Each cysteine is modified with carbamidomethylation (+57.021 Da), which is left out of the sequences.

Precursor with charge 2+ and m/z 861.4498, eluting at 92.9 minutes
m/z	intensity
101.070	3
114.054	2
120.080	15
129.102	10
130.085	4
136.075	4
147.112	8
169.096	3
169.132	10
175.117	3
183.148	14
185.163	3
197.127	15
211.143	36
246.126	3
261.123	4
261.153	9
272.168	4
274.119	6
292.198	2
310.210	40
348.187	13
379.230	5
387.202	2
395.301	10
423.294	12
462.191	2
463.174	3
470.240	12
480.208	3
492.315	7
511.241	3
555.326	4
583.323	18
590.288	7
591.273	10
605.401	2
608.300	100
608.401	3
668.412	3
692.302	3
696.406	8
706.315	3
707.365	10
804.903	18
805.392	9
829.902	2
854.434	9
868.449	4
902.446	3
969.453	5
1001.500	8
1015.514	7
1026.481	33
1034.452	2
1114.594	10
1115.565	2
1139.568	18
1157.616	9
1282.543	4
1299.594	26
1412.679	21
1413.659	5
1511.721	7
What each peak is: y(1) = 147.11; y(2) = 261.15; y(3) = 348.19; y(5) = 608.30; y(6) = 707.37; y(7) = 854.43; y(8) = 969.45; y(9) = 1026.48; y(10) = 1139.57; y(11) = 1299.59; y(12) = 1412.68; y(14)++ = 804.90; b(2) = 211.14; b(3) = 310.21; b(4) = 423.29; b(5) = 583.32; b(6) = 696.41; b(8) = 868.45; b(9) = 1015.51; b(10) = 1114.59; y(1)-H2O = 129.10; y(1)-NH3 = 130.09; y(5)-H2O = 590.29; y(5)-NH3 = 591.27; b(3)-H2O = 292.20; a(2) = 183.15; a(4) = 395.30; a(5) = 555.33; a(6) = 668.41; int. PV-CO = 169.13; int. PV = 197.13; int. LC-CO = 246.13; int. PY = 261.12; int. LC = 274.12; int. LCI = 387.20; int. PVLC = 470.24; imm(F) = 120.08; imm(Y) = 136.08
Possible sequences:
* LPVLCIGDFVPYSNK, probability 99%
Chemical formula: C80H124N18O22S
Theoretical neutral mass: 1720.8858 Da
Share of listed intensity explained: 84%
Cleavages seen: 13 of 14
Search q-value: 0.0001
Residues whose order the peaks leave open: P11-Y12

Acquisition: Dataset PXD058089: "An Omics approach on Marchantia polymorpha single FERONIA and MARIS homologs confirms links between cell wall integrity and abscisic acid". Species: Marchantia polymorpha. Conditions of this sample: run type: fraction series; material: thallus with rhizoids; pooled conditions: Tak-1, Tak-2, Mpfer-1, Mpmri-1; extract: strong cation exchange fractionation; fraction: SCX fraction 6. Protein digestion was performed with trypsin. MS instrument: Q Exactive Plus | fragmentation: HCD.